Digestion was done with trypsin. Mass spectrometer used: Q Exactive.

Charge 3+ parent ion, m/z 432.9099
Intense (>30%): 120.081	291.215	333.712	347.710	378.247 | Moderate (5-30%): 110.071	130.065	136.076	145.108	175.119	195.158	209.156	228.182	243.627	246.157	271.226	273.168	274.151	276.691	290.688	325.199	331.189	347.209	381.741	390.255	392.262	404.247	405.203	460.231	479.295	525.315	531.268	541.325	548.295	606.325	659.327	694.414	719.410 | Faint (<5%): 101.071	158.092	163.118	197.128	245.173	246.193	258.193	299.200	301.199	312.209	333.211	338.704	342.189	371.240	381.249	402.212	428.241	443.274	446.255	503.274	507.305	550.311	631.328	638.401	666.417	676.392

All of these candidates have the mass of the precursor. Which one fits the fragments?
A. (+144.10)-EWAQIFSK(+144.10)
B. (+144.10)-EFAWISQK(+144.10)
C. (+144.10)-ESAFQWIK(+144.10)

A, sequence (+144.10)-EWAQIFSK(+144.10).

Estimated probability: 0.99
Matched peaks: imm. Q (101.071), imm. F (120.081), tag ion (145.108), a1 (246.157), b1 (274.151), y1 (291.215), y2 (378.247), b2 (460.231), a3 (503.274), y3-H2O (507.305), y3 (525.315), b3 (531.268), a4 (631.328), y4 (638.401), b4 (659.327)